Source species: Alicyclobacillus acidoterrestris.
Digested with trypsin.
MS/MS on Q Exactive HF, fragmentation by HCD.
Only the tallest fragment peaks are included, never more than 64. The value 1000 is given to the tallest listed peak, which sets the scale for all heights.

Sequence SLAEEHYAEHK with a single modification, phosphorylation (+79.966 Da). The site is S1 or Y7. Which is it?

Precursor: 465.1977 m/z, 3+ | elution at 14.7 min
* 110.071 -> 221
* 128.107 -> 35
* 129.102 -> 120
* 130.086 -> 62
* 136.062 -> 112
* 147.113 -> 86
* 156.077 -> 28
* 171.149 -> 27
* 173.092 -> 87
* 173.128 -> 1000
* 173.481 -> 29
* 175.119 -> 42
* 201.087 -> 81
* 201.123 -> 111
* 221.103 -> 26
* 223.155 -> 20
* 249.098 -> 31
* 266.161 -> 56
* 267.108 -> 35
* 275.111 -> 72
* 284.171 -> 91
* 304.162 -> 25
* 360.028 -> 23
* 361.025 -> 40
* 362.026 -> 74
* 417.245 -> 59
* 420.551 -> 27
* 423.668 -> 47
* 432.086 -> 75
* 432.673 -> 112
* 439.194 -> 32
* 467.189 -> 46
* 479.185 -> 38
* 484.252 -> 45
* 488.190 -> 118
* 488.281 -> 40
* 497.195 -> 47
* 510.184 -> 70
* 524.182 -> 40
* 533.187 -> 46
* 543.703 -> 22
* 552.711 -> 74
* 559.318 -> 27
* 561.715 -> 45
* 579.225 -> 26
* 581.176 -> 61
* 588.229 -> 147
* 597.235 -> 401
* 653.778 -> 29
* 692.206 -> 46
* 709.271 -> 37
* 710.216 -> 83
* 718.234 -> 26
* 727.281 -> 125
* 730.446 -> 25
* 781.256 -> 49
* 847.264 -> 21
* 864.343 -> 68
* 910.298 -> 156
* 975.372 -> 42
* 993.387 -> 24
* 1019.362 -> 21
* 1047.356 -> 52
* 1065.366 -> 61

The modification must be on Y7, not on S1, to fit y6^2 at 432.673, y9^2 at 597.235 and y5 at 727.281. Y7 carries the modification: SLAEEHY[+79.9663]AEHK.

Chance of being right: 99%
Fragment ions: 110.071 is imm(H) | 129.102 is y1-18 | 130.086 is y1-17 | 147.113 is y1 | 173.092 is int. AE-28 | 173.128 is a2 | 201.087 is int. AE | 201.123 is b2 | 249.098 is int. EH-18 | 266.161 is y2-18 | 267.108 is int. EH | 284.171 is y2 | 423.668 is y6-18^2 | 432.673 is y6^2 | 467.189 is int. AEEH | 484.252 is y4 | 488.190 is y7-18^2 | 497.195 is y7^2 | 552.711 is y8-18^2 | 561.715 is y8^2 | 581.176 is int. EHY[+79.9663]A | 588.229 is y9-18^2 | 597.235 is y9^2 | 653.778 is y10^2 | 709.271 is y5-18 | 727.281 is y5 | 864.343 is y6 | 975.372 is y7-18 | 993.387 is y7